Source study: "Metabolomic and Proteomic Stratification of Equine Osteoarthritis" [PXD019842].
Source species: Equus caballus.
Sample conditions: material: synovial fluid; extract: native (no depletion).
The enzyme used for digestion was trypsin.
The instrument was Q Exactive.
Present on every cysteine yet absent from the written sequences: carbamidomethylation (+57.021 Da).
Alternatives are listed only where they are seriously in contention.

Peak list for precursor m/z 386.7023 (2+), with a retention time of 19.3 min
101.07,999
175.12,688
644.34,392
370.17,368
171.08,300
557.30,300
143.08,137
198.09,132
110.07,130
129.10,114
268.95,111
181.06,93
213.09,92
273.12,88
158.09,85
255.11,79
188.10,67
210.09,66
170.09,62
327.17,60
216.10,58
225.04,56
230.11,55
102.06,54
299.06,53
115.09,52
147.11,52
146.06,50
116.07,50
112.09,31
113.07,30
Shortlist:
* QSPGVER | 85%
* ASGPGEVR | 5%
More than one sequence is compatible with the scan.
Modifications: none; Chemical formula: C31H53N11O12; Theoretical neutral mass: 771.3875 Da; Error: +3.3 ppm; Matched intensity: 65%; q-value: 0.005; Protein's organism: Equus caballus; Precursor neutral mass: 771.390 Da; Specificity: one end was not made by the enzyme
Fragment ions (top candidate):
101.07: a1
102.06: imm(E)
112.09: imm(R-NH3)
158.09: y1-NH3
175.12: y1
188.10: a2
198.09: b2-H2O
216.10: b2
370.17: b4
557.30: y5
644.34: y6